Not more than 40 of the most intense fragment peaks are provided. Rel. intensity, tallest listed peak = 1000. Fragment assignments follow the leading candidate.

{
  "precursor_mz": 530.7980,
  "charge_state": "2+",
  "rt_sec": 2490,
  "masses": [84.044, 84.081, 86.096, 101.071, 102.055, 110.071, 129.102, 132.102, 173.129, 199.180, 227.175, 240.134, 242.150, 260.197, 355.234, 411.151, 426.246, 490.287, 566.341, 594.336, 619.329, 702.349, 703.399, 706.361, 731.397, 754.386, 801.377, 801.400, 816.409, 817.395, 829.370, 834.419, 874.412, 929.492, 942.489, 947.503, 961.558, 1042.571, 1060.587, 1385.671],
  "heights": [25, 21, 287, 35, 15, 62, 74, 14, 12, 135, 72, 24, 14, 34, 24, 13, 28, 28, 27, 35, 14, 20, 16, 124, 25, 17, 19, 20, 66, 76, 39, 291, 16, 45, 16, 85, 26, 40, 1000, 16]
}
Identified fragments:
y1: 132.10
y2: 260.20
y4: 490.29
y5: 619.33
y6: 706.36
y7: 834.42
y8: 947.50
b2: 227.18
b3: 355.23
b7: 801.40
b8: 929.49
y7-H2O: 816.41
y7-NH3: 817.40
a2: 199.18
precursor: 1060.59
internal LQ: 242.15
Imm-E-H2O: 84.04
Imm-K-NH3: 84.08
Imm-L/I: 86.10
Imm-Q: 101.07
Imm-E: 102.06
Candidate: ILQSETEKL
Est. probability: 99%
Error: +0.2 ppm | Cleavages seen: 7 of 8 | Observed mass: 1059.581 Da | Order not fixed by the main ion series: T6-E7

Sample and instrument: Source organism: Homo sapiens. These are peptides measured without any protease digest. Acquisition was done on Orbitrap Fusion.